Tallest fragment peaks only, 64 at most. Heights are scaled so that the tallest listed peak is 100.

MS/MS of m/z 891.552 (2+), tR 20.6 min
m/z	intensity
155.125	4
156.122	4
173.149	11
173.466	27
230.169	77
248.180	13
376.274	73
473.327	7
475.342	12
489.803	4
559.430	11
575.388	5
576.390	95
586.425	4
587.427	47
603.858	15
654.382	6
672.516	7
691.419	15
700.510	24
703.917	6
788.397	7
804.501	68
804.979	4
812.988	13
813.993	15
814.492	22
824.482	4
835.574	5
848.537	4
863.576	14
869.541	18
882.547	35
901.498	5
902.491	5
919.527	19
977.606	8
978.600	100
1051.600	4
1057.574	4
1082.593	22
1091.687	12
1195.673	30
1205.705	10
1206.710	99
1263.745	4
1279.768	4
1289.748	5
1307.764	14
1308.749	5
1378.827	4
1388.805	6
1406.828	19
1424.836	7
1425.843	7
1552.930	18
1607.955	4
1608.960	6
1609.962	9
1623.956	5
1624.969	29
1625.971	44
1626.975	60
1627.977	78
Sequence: [+229.1629]-K[+229.1629]LYDIDTVK[+229.1629] 99%
Cleavages seen: 8 of 8
Source protein: 60S ribosomal protein L25-like protein (CTHT_0023650, G0S507)
Residues: 114-122
Fragment assignments:
ion	m/z
cleaved tag	230.169
y(1)	376.274
y(2)	475.342
b(4)(2+)	489.803
a(1)	559.430
y(3)	576.390
b(1)	587.427
b(6)(2+)	603.858
b(7)(2+)	654.382
a(2)	672.516
y(4)	691.419
b(2)	700.510
b(8)(2+)	703.917
y(5)	804.501
a(3)	835.574
b(3)	863.576
precursor-H2O(2+)	882.547
y(6)	919.527
b(4)	978.600
y(7)	1082.593
b(5)	1091.687
y(8)	1195.673
b(6)	1206.710
a(7)	1279.768
b(7)-H2O	1289.748
b(7)	1307.764
a(8)	1378.827
b(8)-H2O	1388.805
b(8)	1406.828

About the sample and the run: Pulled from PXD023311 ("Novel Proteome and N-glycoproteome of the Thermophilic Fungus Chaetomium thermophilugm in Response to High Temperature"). The analysed material came from Thermochaetoides thermophila. Experimental condition: strain: CGMCC 3.17990; material: mycelium; medium: CCM medium; time: 3 days growth; temperature: 30, 50 and 55 °C mixed in one TMT set; fraction: 9. The peptides result from digestion with trypsin. Fragmentation was carried out by HCD, with Q Exactive Plus as the instrument.